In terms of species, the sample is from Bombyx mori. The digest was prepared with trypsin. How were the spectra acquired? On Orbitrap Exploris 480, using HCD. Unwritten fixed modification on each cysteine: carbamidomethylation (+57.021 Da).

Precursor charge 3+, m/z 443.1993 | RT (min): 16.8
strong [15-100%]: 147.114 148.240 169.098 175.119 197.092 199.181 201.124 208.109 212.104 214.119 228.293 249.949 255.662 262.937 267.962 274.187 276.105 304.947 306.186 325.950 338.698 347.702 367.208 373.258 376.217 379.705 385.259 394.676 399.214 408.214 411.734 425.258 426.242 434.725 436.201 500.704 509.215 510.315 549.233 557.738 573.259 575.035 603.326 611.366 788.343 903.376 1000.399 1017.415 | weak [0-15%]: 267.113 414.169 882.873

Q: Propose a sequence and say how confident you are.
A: VNPNDSQHTCR (high, 99%)

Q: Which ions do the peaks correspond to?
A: y_1 +R at 175.119; y_3 +TC at 436.201; y_4 +H at 573.259; y_6 +SQ at 788.343; y_6++ at 394.676; y_7 +D at 903.376; y_8 +N at 1017.415; y_8++ at 509.215; y_9++ +P at 557.738; b_2 +VN at 214.119; y_8-NH3 at 1000.399; y_8-NH3++ at 500.704; y_9-NH3++ at 549.233; b_2-NH3 at 197.092

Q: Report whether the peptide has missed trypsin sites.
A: Missed cleavages: none.

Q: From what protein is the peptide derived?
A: Protein sleepless (A0A8R1WQX7), residues 145 to 155.

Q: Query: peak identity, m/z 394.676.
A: m/z: 394.676 | Ion: y_6++ | Description: the last 6 residues (SQHTCR), charge 2+